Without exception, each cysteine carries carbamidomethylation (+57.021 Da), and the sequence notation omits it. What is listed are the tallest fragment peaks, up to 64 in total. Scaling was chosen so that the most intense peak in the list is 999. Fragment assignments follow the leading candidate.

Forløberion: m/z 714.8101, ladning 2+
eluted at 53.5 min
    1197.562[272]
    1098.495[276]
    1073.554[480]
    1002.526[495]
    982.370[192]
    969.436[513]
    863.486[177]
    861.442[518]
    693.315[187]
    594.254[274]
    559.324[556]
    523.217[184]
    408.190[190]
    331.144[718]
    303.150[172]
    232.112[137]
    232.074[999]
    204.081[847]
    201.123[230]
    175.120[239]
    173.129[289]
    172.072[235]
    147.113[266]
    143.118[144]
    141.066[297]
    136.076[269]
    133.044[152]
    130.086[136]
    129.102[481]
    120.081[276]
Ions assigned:
ion	m/z
y1 +K	147.113
y3 +CT	408.190
y4 +D	523.217
y5 +A	594.254
y6 +V	693.315
y8 +FE	969.436
b2 +CA	232.074
b3 +V	331.144
y1-H2O	129.102
y1-NH3	130.086
a1	133.044
a2	204.081
a3	303.150
imm(F)	120.081
Leading candidate: CAVEFEVADCTK
Estimated probability: 0.99
PTMs: only the fixed ones | Share of listed intensity explained: 53% | Backbone bonds with an ion: 8 of 11

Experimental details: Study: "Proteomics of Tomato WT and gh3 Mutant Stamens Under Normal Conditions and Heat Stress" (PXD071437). Species of origin: Solanum lycopersicum. Proteomes of tomato Micro-Tom wild type and gh3 mutant stamens are compared. Stamens from 10 mm buds were sampled under normal conditions and after 5 days of heat stress. The design tests genotype and heat effects. Recorded for this sample: strain: Micro-Tom; material: stamens from 10 mm floral buds. Protease for the digest: trypsin. The instrument in this experiment was Q Exactive.